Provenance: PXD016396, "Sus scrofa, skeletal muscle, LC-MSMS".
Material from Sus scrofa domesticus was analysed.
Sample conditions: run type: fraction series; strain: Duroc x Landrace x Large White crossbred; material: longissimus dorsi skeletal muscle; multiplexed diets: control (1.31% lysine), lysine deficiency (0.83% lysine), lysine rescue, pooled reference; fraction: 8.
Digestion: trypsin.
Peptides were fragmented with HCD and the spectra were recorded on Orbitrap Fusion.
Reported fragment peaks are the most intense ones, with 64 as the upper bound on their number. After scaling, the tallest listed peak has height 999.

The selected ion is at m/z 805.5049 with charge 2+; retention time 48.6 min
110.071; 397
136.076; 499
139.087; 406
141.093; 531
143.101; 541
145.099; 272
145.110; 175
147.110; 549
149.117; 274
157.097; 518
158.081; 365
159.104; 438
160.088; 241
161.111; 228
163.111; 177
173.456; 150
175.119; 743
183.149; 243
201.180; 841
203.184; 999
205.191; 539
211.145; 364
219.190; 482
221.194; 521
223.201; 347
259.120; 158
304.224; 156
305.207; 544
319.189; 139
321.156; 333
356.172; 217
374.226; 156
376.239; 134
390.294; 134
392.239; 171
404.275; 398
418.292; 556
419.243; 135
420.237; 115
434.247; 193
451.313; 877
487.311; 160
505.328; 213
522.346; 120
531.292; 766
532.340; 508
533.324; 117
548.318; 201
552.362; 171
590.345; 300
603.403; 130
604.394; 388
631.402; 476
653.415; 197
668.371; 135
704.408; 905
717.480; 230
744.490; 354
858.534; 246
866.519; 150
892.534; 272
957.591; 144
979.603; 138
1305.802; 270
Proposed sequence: (itraq8)-INVINVTTK(itraq8) - confident, 99%
Mods: an iTRAQ 8-plex tag on the N-terminus and an iTRAQ 8-plex tag on K9
Monoisotopic mass: 1609.0024 Da
Precursor mass error: -4.4 ppm
Matched intensity: 19%
Cleavages seen: 8 of 8
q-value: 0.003
Neutral mass: 1608.995 Da
Order not fixed by the main ion series: none
Fragment assignments:
| m/z | ion |
|---|---|
| 451.313 | y1 |
| 418.292 | b1 |
| 532.340 | b2 |
| 631.402 | b3 |
| 744.490 | b4 |
| 858.534 | b5 |
| 653.415 | y3 |
| 552.362 | y2 |
| 866.519 | y5 |
| 957.591 | b6 |
| 979.603 | y6 |
| 390.294 | a1 |
| 603.403 | a3 |